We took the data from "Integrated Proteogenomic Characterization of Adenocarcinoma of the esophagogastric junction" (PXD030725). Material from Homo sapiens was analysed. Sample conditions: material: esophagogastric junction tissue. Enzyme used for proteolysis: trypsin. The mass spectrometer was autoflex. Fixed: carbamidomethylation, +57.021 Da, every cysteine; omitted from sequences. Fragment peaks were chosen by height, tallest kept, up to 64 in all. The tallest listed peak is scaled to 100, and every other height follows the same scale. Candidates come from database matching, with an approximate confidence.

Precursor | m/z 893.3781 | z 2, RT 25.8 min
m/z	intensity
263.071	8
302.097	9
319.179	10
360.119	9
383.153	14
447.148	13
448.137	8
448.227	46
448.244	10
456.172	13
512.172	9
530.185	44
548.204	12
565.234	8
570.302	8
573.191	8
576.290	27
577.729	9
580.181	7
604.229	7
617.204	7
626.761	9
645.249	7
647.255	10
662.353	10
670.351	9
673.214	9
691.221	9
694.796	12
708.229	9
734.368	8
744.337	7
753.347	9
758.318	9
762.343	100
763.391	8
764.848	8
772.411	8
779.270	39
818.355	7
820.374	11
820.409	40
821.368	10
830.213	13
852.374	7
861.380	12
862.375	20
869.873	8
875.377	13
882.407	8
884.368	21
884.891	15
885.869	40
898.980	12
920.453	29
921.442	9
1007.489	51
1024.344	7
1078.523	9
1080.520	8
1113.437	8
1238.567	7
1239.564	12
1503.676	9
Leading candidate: M(ox)DPSTCASTGSVQWSR - near certain, 99%
PTMs: oxidation on M1
Formula: C71H112N22O28S2
Calculated monoisotopic mass: 1784.7458 Da
Precursor error: -2.3 ppm
Share of listed intensity explained: 48%
Bond coverage: 9 of 15
Protein's organism: Homo sapiens
Observed mass: 1784.742 Da
Stretches of unproven order: M1-D2, T9-V12, W14-R16
Labelled peaks:
- y3, 448.227
- y4, 576.290
- y8, 920.453
- y9, 1007.489
- y10, 1078.523
- y11, 1238.567
- y14^2+, 762.343
- b2, 263.071
- b3, 360.119
- b4, 447.148
- b5, 548.204
- b6, 708.229
- b7, 779.270
- y14-H2O^2+, 753.347
- b4-CH4SO, 383.153
- b5-H2O, 530.185
- precursor-CH4SO^2+, 861.380
- precursor-H2O^2+, 884.368